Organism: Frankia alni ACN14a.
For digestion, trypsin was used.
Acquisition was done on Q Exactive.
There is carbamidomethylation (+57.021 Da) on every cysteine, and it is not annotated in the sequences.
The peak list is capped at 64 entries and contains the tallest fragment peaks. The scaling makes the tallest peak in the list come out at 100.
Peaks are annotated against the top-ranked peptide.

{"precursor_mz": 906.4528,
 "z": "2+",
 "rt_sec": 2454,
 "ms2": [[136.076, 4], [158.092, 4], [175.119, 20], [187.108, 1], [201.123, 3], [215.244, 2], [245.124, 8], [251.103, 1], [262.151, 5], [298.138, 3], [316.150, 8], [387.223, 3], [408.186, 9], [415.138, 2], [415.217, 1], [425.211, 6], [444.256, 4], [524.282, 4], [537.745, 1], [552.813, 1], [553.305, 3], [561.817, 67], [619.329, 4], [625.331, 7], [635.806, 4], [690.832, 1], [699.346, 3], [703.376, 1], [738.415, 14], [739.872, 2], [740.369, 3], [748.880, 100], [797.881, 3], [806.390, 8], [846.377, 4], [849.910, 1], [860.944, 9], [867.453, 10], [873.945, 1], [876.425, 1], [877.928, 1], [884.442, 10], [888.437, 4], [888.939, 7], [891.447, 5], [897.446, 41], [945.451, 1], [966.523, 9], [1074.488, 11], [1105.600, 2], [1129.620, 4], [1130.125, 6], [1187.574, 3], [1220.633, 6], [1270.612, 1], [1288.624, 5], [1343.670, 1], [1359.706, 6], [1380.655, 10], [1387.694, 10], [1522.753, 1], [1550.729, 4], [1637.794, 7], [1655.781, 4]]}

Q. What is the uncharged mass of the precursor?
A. With 1.00728 as the proton mass, (m/z − 1.00728) × 2 = 1810.891 Da.

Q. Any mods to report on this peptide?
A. None.

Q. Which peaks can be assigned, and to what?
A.
  175.119 y1
  262.151 y2
  425.211 y3
  524.282 y4
  625.331 y5
  738.415 y6
  867.453 y7
  966.523 y8
  561.817 y9 2+
  619.329 y10 2+
  699.346 y11 2+
  748.880 y12 2+
  806.390 y13 2+
  849.910 y14 2+
  201.123 b2
  316.150 b3
  415.217 b4
  846.377 b7
  945.451 b8
  1074.488 b9
  537.745 b9 2+
  1187.574 b10
  1288.624 b11
  1387.694 b12
  1637.794 b14
  158.092 y1-NH3
  245.124 y2-NH3
  408.186 y3-NH3
  1105.600 y9-NH3
  552.813 y9-H2O 2+
  553.305 y9-NH3 2+
  1220.633 y10-NH3
  1380.655 y11-NH3
  690.832 y11-NH3 2+
  739.872 y12-H2O 2+
  740.369 y12-NH3 2+
  797.881 y13-NH3 2+
  298.138 b3-H2O
  1270.612 b11-H2O
  635.806 b11-H2O 2+
  387.223 a4
  897.446 precursor-H2O 2+
  251.103 internal YS
  136.076 immonium Y

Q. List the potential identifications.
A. LSDVCDRVELTVYSR (99%)

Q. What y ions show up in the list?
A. y1, y2, y3, y4, y5, y6, y7, y8, y9, y10, y11, y12, y13 and y14.

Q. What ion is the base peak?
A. m/z 748.880 is y12 2+: the last 12 residues (VCDRVELTVYSR), charge 2+.

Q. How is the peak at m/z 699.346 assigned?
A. m/z 699.346 = y11 2+; the last 11 residues (CDRVELTVYSR), charge 2+.